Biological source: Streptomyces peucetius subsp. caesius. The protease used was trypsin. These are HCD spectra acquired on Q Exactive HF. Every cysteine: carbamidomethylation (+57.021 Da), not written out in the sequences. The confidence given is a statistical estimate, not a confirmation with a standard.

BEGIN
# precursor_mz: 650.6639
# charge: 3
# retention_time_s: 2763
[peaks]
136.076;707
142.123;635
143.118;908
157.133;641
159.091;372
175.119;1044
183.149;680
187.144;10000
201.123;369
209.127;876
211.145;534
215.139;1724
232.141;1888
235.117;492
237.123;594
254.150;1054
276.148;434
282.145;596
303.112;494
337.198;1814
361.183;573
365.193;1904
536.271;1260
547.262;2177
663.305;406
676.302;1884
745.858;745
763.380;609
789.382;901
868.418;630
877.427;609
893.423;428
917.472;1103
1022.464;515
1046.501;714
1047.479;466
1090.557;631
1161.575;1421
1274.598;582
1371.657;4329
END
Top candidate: TIAGVHPIDEGAIEWEGR
Assignment confidence: firm, 99%
Elemental formula: C86H132N24O28; Precursor mass error: +2.9 ppm; Source protein: ATP-binding cassette domain-containing protein (OGH68_29065, A0ABY6IG06); Residues: 54-71; Taxon: Streptomyces peucetius; Order not fixed by the main ion series: T1-I2, A3-H6, I8-D9, E10-G11
Fragment matches:
- imm(W), 159.091
- y1, 175.119
- int. PI-CO, 183.149
- a2, 187.144
- int. PI, 211.145
- b2, 215.139
- y2, 232.141
- int. HP, 235.117
- y3, 361.183
- int. AGVH, 365.193
- y4, 547.262
- y5, 676.302
- y13-H2O++, 745.858
- y6, 789.382
- y16++, 868.418
- y9, 1046.501
- b11, 1090.557
- b12, 1161.575
- y11, 1274.598
- y12, 1371.657